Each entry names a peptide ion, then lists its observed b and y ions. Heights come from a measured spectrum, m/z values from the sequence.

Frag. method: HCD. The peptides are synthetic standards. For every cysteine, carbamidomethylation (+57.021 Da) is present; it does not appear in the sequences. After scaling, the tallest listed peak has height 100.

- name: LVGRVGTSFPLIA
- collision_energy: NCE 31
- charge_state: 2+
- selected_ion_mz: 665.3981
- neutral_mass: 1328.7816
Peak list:
[203.139, 39] = y2
[213.160, 6] = b2
[316.223, 1] = y3
[413.276, 30] = y4
[426.282, 4] = b4
[459.264, 21] = b9++
[507.790, 59] = b10++
[525.351, 2] = b5
[560.344, 2] = y5
[564.332, 15] = b11++
[582.372, 2] = b6
[620.874, 3] = b12++
[683.420, 3] = b7
[770.452, 11] = b8
[805.445, 1] = y8
[917.520, 100] = b9
[1014.573, 3] = b10
[1117.636, 8] = y11
[1127.657, 91] = b11

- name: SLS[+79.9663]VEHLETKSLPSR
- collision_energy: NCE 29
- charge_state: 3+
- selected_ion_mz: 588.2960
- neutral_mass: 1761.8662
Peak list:
[175.119, 9] = y1
[180.106, 2] = y3++
[201.123, 39] = b2
[262.151, 2] = y2
[280.164, 1] = y5++
[344.211, 10] = y6++
[359.204, 60] = y3
[368.122, 7] = b3
[394.735, 42] = y7++
[459.256, 9] = y8++
[472.288, 19] = y4
[515.798, 14] = y9++
[559.320, 100] = y5
[584.328, 57] = y10++
[602.784, 2] = b10++
[648.849, 72] = y11++
[687.415, 10] = y6
[698.383, 41] = y12++
[702.842, 2] = b12++
[781.882, 71] = y13++
[788.462, 16] = y7
[917.505, 12] = y8
[975.418, 6] = b8
[1030.589, 8] = y9
[1076.466, 2] = b9

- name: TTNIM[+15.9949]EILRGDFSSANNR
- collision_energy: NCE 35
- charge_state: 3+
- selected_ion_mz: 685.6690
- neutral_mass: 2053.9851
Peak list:
[203.103, 47] = b2
[289.162, 5] = y2
[317.146, 24] = b3
[403.205, 7] = y3
[430.230, 7] = b4
[474.242, 12] = y4
[561.274, 21] = y5
[562.266, 34] = y10++
[618.808, 38] = y11++
[648.306, 24] = y6
[675.350, 59] = y12++
[739.871, 93] = y13++
[795.374, 55] = y7
[813.389, 100] = y14++
[819.392, 2] = b7
[869.931, 36] = y15++
[910.401, 9] = y8
[926.952, 48] = y16++
[967.423, 24] = y9
[977.476, 5] = y17++

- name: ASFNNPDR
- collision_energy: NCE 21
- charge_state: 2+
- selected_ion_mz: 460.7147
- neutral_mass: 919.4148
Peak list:
[159.076, 32] = b2
[175.119, 23] = y1
[381.680, 95] = y6++
[387.199, 100] = y3
[425.196, 26] = y7++
[501.242, 53] = y4
[534.231, 16] = b5
[615.284, 82] = y5
[762.353, 59] = y6
[849.385, 14] = y7

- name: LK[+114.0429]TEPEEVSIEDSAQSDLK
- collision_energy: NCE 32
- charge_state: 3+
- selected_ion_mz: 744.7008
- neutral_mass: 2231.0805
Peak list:
[147.113, 19] = y1
[260.197, 19] = y2
[342.190, 4] = b5++
[356.229, 11] = b2
[375.224, 9] = y3
[406.711, 8] = b6++
[457.277, 6] = b3
[462.256, 30] = y4
[471.232, 15] = b7++
[564.283, 4] = b9++
[586.320, 34] = b4
[590.314, 19] = y5
[661.352, 16] = y6
[748.384, 41] = y7
[786.375, 4] = b13++
[812.415, 42] = b6
[863.411, 75] = y8
[941.457, 67] = b7
[992.453, 100] = y9
[1040.526, 18] = b8
[1105.537, 26] = y10
[1127.558, 13] = b9
[1192.569, 42] = y11

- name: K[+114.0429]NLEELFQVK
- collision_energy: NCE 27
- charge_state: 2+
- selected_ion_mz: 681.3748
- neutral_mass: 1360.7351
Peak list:
[147.113, 36] = y1
[246.181, 41] = y2
[357.188, 39] = b2
[374.240, 33] = y3
[421.224, 1] = b6++
[470.272, 45] = b3
[494.759, 4] = b7++
[503.284, 2] = y8++
[521.308, 46] = y4
[558.788, 7] = b8++
[599.315, 22] = b4
[608.322, 3] = b9++
[634.392, 35] = y5
[728.357, 17] = b5
[763.435, 46] = y6
[841.441, 27] = b6
[892.477, 78] = y7
[988.510, 21] = b7
[1005.562, 100] = y8
[1116.568, 18] = b8
[1119.604, 36] = y9
[1215.637, 16] = b9

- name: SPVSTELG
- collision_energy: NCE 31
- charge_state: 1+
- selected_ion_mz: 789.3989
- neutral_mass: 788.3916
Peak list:
[185.092, 42] = b2
[284.160, 100] = b3
[318.166, 10] = y3
[371.193, 53] = b4
[472.240, 15] = b5
[601.283, 52] = b6
[714.367, 23] = b7

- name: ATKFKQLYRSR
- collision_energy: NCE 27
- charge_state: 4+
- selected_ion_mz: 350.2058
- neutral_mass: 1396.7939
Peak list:
[173.092, 2] = b2
[175.119, 3] = y1
[262.151, 2] = y2
[291.161, 2] = y4++
[347.703, 10] = y5++
[366.545, 3] = y8+++
[409.250, 19] = b7++
[411.733, 18] = y6++
[442.926, 40] = y10+++
[448.255, 1] = b4
[475.780, 23] = y7++
[549.314, 100] = y8++
[581.315, 1] = y4
[613.362, 4] = y9++

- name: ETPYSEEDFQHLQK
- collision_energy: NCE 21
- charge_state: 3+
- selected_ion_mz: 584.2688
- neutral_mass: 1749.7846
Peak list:
[231.098, 16] = b2
[522.759, 7] = y8++
[587.280, 9] = y9++
[630.796, 33] = y10++
[712.328, 14] = y11++
[760.854, 100] = y12++

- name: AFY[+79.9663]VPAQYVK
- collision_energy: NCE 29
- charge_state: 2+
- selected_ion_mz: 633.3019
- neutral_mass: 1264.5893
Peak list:
[147.113, 5] = y1
[219.113, 21] = b2
[246.181, 3] = y2
[353.200, 2] = y6++
[409.245, 7] = y3
[462.142, 78] = b3
[537.303, 5] = y4
[561.211, 14] = b4
[597.783, 20] = y9++
[608.340, 4] = y5
[705.393, 100] = y6
[729.301, 1] = b6
[804.461, 28] = y7
[857.359, 2] = b7
[1020.423, 2] = b8
[1047.491, 52] = y8
[1194.559, 2] = y9

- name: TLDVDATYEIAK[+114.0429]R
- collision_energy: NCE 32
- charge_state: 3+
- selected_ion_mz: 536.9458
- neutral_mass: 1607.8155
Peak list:
[175.119, 21] = y1
[215.139, 32] = b2
[301.193, 7] = y4++
[330.166, 18] = b3
[417.257, 30] = y2
[429.234, 6] = b4
[447.246, 2] = y6++
[488.294, 100] = y3
[497.769, 2] = y7++
[544.261, 6] = b5
[601.378, 85] = y4
[615.298, 7] = b6
[716.346, 5] = b7
[730.421, 67] = y5
[879.409, 2] = b8
[893.484, 46] = y6
[994.532, 22] = y7
[1065.569, 8] = y8
[1180.596, 9] = y9

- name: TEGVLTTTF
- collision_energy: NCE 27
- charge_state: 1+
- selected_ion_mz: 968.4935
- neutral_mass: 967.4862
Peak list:
[166.086, 2] = y1
[231.098, 24] = b2
[267.134, 31] = y2
[288.119, 53] = b3
[368.182, 16] = y3
[387.187, 100] = b4
[469.229, 19] = y4
[500.271, 61] = b5
[582.313, 28] = y5
[601.319, 41] = b6
[681.382, 2] = y6
[702.367, 23] = b7
[738.403, 5] = y7
[803.415, 9] = b8

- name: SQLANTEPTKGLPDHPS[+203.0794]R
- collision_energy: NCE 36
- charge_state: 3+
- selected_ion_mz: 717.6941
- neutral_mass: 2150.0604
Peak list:
[175.119, 6] = y1
[216.098, 100] = b2
[329.182, 24] = b3
[400.219, 5] = b4
[456.215, 2] = y6++
[562.283, 15] = y3
[615.310, 1] = b6
[699.342, 44] = y4
[704.365, 12] = y11++
[814.369, 2] = y5
[876.432, 6] = y14++
[911.422, 30] = y6
[911.950, 7] = y15++
[968.492, 5] = y16++
[1024.506, 4] = y7
[1081.527, 15] = y8
[1127.569, 2] = b11
[1209.622, 4] = y9
[1310.670, 1] = y10
[1407.723, 13] = y11